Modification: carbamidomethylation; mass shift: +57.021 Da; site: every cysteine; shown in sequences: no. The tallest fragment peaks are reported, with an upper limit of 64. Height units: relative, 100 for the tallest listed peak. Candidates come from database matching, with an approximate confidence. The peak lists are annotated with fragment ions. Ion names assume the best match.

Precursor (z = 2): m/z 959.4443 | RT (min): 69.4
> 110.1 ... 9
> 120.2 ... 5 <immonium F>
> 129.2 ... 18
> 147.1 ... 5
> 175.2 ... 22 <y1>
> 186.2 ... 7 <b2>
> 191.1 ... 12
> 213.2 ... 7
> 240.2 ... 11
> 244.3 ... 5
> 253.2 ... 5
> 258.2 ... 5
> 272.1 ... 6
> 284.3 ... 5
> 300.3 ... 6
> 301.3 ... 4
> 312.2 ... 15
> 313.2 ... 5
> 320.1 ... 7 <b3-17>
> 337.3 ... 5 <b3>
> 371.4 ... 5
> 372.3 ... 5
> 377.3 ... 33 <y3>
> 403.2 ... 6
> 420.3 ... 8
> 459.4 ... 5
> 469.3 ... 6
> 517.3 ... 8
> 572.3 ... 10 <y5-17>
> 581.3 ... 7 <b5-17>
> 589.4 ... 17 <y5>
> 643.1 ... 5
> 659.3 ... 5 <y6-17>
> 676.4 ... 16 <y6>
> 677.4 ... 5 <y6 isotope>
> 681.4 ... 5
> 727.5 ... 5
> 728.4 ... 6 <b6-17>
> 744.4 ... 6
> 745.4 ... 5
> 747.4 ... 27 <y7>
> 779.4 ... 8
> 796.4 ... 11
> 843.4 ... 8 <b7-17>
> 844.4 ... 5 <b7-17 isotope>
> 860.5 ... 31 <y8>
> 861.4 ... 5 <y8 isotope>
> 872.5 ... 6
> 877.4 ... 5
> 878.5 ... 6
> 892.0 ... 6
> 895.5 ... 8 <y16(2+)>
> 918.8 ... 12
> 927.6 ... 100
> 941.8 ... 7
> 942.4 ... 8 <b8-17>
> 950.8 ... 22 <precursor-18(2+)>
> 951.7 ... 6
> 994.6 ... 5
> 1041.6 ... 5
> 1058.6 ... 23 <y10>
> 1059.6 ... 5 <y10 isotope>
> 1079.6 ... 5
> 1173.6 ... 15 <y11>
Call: KGEM[Oxidation]NFDVVIASPDAMR and a sodium ion in place of a proton (+21.982 Da), position not fixed by the fragments
Reliability: very likely
Neutral mass: 1916.874 Da

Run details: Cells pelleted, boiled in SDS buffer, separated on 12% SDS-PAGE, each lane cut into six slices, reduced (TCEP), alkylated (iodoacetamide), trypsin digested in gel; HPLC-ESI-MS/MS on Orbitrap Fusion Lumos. Sample details: organism: Salmonella enterica serovar Typhimurium; material: cells; medium: M9CA medium with glucose. Digestion enzyme: trypsin. These spectra were measured on Orbitrap Fusion Lumos. Fragment m/z values are accurate only to about 0.5.